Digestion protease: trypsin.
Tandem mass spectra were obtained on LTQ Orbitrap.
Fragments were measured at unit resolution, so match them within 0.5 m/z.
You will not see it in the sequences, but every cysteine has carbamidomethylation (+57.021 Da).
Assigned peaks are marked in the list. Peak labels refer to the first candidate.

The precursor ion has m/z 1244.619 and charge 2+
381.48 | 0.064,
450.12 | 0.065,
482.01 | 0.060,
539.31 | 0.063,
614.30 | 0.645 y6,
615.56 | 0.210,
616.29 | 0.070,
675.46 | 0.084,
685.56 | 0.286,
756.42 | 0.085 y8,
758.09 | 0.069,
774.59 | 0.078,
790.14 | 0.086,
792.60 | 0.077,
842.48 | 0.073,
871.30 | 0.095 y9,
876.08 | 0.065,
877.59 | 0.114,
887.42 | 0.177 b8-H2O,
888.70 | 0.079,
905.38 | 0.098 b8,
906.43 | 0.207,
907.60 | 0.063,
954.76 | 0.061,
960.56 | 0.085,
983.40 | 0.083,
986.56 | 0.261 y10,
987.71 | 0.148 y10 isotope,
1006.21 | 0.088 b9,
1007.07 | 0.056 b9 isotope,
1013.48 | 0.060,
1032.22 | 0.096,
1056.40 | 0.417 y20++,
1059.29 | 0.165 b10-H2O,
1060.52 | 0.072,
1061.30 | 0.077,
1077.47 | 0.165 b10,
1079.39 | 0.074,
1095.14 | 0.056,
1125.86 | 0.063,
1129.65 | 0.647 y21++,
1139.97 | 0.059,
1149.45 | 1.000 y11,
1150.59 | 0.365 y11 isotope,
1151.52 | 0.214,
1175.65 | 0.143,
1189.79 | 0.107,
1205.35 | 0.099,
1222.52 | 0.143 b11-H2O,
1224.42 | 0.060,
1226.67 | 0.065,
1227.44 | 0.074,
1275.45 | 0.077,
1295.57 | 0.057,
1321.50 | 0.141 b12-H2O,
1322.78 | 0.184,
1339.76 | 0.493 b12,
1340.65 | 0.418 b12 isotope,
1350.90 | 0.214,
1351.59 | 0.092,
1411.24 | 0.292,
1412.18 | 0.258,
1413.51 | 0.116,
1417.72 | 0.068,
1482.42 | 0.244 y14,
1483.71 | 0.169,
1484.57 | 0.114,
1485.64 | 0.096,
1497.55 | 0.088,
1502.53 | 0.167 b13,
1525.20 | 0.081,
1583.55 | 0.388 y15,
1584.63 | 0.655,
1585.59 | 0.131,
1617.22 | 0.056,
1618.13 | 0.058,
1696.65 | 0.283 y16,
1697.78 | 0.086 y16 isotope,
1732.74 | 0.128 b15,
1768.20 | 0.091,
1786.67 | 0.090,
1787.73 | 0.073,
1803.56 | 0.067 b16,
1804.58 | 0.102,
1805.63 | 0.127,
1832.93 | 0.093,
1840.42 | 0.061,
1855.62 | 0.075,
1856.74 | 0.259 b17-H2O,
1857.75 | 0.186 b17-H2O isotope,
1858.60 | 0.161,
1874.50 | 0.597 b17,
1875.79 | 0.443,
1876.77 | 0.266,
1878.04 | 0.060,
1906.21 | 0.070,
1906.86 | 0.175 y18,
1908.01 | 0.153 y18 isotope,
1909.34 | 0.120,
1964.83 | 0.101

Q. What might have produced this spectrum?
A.
1) TEFFGPIITAYVYDDAAPDALAK, secure, 99%

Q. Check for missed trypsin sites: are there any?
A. None were missed.